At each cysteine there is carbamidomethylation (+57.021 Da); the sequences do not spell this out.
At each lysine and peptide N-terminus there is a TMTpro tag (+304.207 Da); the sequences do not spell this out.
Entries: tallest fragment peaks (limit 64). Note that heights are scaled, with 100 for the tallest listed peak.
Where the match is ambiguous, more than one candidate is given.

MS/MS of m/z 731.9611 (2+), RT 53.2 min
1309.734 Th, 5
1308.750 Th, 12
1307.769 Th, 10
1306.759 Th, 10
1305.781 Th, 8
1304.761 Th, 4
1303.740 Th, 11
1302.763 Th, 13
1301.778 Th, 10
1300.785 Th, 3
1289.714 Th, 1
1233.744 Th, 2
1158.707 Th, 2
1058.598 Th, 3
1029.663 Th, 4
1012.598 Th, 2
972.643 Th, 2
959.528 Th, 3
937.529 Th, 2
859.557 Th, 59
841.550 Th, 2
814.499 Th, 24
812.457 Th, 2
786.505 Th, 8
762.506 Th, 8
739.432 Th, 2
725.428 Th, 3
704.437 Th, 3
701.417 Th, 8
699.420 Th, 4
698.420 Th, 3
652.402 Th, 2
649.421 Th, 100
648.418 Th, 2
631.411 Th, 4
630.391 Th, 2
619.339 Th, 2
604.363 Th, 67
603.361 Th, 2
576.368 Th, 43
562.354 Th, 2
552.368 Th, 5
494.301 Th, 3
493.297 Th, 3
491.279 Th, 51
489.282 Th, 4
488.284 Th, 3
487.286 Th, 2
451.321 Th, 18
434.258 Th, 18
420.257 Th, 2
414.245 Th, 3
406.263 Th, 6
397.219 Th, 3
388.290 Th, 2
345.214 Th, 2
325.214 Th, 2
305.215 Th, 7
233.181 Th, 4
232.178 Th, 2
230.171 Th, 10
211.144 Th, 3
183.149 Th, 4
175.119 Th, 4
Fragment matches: IP-CO internal 183.149, IP internal 211.144, cleaved tag 305.215, a1 406.263, b1 434.258, y1 451.321, b2 491.279, y2 552.368, a3 576.368, b3 604.363, y3-H2O 631.411, y3 649.421, b4 701.417, y4 762.506, a5 786.505, b5 814.499, y5-H2O 841.550, y5 859.557, y6 972.643, b7 1012.598, y7 1029.663
Possible sequences: {"EGIPLPTK": "99%"}
Modified residues: only the fixed ones; Share of listed intensity explained: 72%; Backbone bonds with an ion: 7 of 7; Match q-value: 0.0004; Protein match: Large ribosomal subunit protein uL11m (MRPL11, Q9Y3B7); Residues: 62-69; Species: Homo sapiens; Precursor neutral mass: 1461.908 Da
Likely co-fragmented peptide: TVFSPTLPAAR (2+), giving y1 175.119, y4 414.245, b3 652.402, y7 725.428, b4 739.432, b6 937.529, y9 959.528, y10 1058.598

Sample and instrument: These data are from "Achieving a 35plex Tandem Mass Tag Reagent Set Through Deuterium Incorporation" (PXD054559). Species of origin: Homo sapiens. Conditions of this sample: material: cells. Digestion was done with trypsin. The data were collected using HCD fragmentation.